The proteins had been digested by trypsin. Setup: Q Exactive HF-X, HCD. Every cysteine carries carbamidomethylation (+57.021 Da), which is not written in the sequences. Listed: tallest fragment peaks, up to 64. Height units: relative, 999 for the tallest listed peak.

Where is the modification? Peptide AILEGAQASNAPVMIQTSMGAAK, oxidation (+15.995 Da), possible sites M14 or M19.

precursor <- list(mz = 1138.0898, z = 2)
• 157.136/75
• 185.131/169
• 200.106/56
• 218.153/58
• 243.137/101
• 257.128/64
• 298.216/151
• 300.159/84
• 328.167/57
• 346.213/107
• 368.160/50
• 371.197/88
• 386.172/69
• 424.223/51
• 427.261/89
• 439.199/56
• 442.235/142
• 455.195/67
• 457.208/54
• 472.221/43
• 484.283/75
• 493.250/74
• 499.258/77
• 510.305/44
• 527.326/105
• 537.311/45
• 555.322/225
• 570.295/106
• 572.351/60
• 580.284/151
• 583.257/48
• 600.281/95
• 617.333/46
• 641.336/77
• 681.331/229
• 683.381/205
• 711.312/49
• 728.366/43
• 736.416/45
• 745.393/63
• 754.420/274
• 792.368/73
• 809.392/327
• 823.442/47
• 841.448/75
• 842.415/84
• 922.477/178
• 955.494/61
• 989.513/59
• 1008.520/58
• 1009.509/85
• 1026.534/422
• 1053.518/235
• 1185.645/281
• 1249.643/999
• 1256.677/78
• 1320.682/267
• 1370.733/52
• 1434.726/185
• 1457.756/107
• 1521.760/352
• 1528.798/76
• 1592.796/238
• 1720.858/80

M19 fits y7 at 681.331, y8 at 809.392 and y9 at 922.477; the alternative, M14, fails to. It is on M19, making the peptide AILEGAQASNAPVMIQTSM[Oxidation]GAAK.

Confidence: 0.99
Peaks accounted for:
y12: 1249.64
b11: 1026.53
y15: 1521.76
y8: 809.39
y12-CH4SO: 1185.65
b8: 754.42
y13: 1320.68
y16: 1592.80
y10: 1053.52
y7: 681.33
b6: 555.32
b7: 683.38
y14: 1434.73
y9: 922.48
b2: 185.13
b3: 298.22
y6: 580.28
y4: 346.21
y15-CH4SO: 1457.76
a6: 527.33
int(LE): 243.14
b4: 427.26
int(LEGA): 371.20
b11-NH3: 1009.51
int(LEG): 300.16
y17: 1720.86
y13-CH4SO: 1256.68
y16-CH4SO: 1528.80
b5: 484.28
a2: 157.14
b9: 841.45
y5: 493.25
y8-NH3: 792.37
int(EGAQ): 386.17
int(GAQ): 257.13
y8-CH4SO: 745.39
b10: 955.49
y2: 218.15
b11-H2O: 1008.52
int(GAQA): 328.17
int(AQ): 200.11
y14-CH4SO: 1370.73
b9-H2O: 823.44
y7-CH4SO: 617.33
b6-H2O: 537.31